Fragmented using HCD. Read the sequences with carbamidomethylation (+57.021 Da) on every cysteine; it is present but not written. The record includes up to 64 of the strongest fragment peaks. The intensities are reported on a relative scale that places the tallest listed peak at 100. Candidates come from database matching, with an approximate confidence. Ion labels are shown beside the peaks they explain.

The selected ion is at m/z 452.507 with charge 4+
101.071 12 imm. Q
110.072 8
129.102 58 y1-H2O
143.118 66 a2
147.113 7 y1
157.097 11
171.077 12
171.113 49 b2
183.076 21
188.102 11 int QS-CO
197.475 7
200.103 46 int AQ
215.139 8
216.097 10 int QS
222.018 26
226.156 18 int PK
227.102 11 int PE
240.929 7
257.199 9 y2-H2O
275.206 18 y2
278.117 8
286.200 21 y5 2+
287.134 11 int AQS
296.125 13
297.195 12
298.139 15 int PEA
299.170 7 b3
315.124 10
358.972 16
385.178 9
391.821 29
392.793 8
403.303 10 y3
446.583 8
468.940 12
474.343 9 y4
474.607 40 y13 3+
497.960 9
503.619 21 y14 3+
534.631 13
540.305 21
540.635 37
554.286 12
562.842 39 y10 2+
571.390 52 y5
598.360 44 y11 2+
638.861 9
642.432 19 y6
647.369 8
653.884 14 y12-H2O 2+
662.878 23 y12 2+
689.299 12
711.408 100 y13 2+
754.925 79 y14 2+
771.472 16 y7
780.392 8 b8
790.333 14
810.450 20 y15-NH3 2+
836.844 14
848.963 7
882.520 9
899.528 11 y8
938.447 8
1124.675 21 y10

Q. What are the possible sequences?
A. VAQSPEAPKQEAPAKKK
Confidence in the match: very strong
Lower-ranked matches: none

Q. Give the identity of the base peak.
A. Ion y13 2+ is the peak at m/z 711.408: the last 13 residues (PEAPKQEAPAKKK), charge 2+.